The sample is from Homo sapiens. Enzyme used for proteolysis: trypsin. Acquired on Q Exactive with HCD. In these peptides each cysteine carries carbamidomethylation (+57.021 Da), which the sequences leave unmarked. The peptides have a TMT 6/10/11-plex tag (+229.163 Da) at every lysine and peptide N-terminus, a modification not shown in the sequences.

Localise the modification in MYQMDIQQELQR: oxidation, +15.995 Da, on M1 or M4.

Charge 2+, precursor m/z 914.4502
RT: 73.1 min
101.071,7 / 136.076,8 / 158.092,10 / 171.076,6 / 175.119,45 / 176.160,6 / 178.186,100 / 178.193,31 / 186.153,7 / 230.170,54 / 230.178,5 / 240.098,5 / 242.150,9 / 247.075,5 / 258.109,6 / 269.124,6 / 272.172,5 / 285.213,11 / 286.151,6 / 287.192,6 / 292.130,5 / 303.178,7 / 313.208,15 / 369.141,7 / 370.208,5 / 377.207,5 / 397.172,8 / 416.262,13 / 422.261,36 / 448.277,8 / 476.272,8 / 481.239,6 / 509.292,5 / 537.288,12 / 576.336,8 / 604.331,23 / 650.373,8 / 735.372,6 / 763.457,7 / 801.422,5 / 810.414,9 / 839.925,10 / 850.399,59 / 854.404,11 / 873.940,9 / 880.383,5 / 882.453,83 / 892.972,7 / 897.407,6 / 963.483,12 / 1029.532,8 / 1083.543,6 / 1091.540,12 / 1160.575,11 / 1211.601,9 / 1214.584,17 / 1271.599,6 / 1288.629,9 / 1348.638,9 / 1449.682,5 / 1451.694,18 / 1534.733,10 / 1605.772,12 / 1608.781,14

The site of modification is M1; the peptide is M[Oxidation]YQMDIQQELQR. ion(s): y9 at 1160.575, y10 at 1288.629 and y11 at 1451.694 | fits: M1 | does not fit: M4.

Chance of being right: 0.99
Explained peaks: Imm-Q 101.071; Imm-Y 136.076; y1-17 158.092; y1 175.119; tag ion 230.170; y2-17 286.151; y2 303.178; b1 377.207; y3 416.262; b2-64 476.272; b3-64 604.331; b4-64 735.372; y6 801.422; b5-64 850.399; prec-64^2+ 882.453; b6-64 963.483; y8 1029.532; b7-64 1091.540; y9 1160.575; y10-17 1271.599; y10 1288.629; b9-64 1348.638; y11 1451.694